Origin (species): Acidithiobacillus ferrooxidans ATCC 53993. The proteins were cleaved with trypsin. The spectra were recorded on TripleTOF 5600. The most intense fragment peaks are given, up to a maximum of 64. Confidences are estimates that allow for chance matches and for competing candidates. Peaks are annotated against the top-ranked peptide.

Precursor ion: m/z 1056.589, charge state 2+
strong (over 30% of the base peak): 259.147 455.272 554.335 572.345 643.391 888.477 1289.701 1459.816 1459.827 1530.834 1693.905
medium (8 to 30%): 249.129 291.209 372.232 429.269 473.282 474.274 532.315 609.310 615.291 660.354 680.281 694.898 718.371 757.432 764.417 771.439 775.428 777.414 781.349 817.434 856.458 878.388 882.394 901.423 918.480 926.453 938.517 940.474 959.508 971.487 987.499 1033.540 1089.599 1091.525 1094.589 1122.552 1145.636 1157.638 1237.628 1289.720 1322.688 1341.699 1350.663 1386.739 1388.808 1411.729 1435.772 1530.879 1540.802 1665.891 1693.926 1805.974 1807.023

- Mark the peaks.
  b2+ (372.232), b3-H2O+ (455.272), b3+ (473.282), b4-H2O+ (554.335), b4+ (572.345), b5+ (643.391), b10++ (694.898), b12-NH3++ (757.432), b6+ (771.439), b15-H2O++ (938.517), b8-NH3+ (1157.638), b9+ (1289.720), y11+ (1341.699), b10+ (1388.808), b11+ (1459.816), b12+ (1530.834), y13+ (1540.802), b13+ (1693.926), b14+ (1807.023)

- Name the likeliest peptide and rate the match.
  [iTRAQ4plex]-NITVAQMK[iTRAQ4plex]DVAAYLSSL
Est. probability: 0.99
Runners-up: -

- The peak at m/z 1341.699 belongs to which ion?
  Identity of m/z 1341.699: y11+ - the last 11 residues (MKDVAAYLSSL), charge 1+.

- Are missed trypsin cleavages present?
  The sequence shows 1: after K8.